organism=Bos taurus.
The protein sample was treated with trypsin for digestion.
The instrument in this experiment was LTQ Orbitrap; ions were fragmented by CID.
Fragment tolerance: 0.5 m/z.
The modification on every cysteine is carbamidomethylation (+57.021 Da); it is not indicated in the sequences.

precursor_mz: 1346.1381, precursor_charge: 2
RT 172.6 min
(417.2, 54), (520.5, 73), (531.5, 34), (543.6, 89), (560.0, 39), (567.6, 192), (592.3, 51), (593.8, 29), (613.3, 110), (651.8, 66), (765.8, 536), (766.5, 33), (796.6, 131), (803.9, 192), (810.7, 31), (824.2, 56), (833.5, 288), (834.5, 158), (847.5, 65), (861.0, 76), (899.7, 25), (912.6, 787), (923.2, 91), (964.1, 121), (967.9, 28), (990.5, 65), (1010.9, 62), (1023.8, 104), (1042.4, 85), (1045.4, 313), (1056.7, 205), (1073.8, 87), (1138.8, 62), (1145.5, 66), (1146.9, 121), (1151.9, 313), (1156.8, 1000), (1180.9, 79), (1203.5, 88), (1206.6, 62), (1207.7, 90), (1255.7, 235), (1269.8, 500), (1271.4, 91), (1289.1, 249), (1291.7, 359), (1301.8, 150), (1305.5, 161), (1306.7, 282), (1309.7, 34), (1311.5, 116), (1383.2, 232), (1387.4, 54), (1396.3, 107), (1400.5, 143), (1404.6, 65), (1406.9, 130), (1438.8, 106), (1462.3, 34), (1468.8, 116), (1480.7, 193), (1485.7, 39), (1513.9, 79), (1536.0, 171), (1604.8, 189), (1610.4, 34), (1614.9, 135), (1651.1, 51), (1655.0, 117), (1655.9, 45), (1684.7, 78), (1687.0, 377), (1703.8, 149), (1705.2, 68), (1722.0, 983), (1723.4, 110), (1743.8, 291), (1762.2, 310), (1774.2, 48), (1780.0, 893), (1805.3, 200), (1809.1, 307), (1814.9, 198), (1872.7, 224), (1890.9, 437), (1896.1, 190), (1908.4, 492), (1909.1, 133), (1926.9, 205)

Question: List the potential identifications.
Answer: ESETFSDSSPIEIIDEFPTFVSSK (confident, 99%)

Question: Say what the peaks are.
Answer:
- y5, 567.6
- y7, 765.8
- b7, 796.6
- y8, 912.6
- y9-H2O, 1023.8
- y10-H2O, 1138.8
- y10, 1156.8
- b11, 1180.9
- y11, 1269.8
- b12-H2O, 1291.7
- b12, 1309.7
- b14, 1536.0
- b15, 1651.1
- y15-NH3, 1705.2
- y15, 1722.0
- b16, 1780.0
- y16, 1809.1
- y17, 1896.1
- b17-H2O, 1909.1
- b17, 1926.9

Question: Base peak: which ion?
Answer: For m/z 1156.8, the assignment is y10: the last 10 residues (DEFPTFVSSK), charge 1+.

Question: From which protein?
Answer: Reticulon (RTN4, F1N405), residues 865 to 888.

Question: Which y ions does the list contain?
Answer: y5, y7, y8, y10, y11, y15, y16 and y17.

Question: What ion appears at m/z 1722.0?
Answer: m/z 1722.0 is labelled y15, which refers to the last 15 residues (PIEIIDEFPTFVSSK), charge 1+.